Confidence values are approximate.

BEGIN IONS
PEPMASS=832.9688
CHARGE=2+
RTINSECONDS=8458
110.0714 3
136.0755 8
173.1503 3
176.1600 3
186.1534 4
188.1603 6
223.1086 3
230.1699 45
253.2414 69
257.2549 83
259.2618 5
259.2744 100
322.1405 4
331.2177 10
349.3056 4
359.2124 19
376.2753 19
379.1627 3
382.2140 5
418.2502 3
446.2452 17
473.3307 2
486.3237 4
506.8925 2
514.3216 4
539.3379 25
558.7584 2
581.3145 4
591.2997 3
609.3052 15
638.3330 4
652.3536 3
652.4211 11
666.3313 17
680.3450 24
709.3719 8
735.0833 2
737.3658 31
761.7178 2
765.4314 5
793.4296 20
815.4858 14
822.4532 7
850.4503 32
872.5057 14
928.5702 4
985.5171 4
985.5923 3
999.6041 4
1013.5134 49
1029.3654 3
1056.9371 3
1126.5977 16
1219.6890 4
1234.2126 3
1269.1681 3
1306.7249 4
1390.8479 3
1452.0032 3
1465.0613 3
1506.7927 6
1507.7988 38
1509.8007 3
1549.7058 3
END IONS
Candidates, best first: none found
Measured neutral mass: 1663.923 Da

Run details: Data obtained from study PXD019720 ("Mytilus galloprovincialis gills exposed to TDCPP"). The analysed material came from Mytilus galloprovincialis. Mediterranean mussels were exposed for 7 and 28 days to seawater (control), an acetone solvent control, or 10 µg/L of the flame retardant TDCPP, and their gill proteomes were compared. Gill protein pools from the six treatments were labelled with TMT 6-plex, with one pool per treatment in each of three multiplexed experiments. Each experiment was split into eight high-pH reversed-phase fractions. The sample: run type: fraction series; material: gills; mixed conditions: control, solvent control (acetone) and TDCPP 10 µg/L at 7 and 28 days; extract: high pH reversed-phase peptide fraction; fraction: fraction 5. Protease used: trypsin. Spectra were acquired on LTQ Orbitrap Elite.